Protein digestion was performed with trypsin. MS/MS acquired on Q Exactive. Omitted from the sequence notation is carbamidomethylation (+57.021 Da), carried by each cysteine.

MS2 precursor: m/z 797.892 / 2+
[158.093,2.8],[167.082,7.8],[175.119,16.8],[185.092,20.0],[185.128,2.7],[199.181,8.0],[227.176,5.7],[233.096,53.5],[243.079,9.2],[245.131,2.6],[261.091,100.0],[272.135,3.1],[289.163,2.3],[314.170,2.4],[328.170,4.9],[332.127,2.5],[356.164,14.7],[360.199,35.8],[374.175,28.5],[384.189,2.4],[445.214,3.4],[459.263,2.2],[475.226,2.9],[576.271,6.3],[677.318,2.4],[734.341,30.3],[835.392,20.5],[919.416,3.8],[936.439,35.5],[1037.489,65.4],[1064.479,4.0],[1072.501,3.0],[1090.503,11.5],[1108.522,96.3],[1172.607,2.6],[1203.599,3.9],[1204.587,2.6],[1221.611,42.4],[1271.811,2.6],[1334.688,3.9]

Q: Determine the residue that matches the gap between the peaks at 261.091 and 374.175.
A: Gap: 113.084 | Match: leucine or isoleucine (L/I) | Residue mass: 113.084

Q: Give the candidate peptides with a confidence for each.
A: EMIIATTTGTTDANR
Assignment confidence: 0.99

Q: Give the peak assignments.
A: {"158.093": "y1-NH3", "175.119": "y1", "185.128": "IA internal", "199.181": "II-CO internal", "227.176": "II internal", "233.096": "a2", "243.079": "b2-H2O", "245.131": "MI internal", "261.091": "b2", "272.135": "y2-NH3", "289.163": "y2", "356.164": "b3-H2O", "360.199": "y3", "374.175": "b3", "475.226": "y4", "576.271": "y5", "677.318": "y6", "734.341": "y7", "835.392": "y8", "919.416": "y9-NH3", "936.439": "y9", "1037.489": "y10", "1090.503": "y11-H2O", "1108.522": "y11", "1203.599": "y12-H2O", "1204.587": "y12-NH3", "1221.611": "y12", "1334.688": "y13"}

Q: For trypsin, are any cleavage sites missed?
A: No missed cleavages.

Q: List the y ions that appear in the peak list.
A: y1, y2, y3, y4, y5, y6, y7, y8, y9, y10, y11, y12 and y13.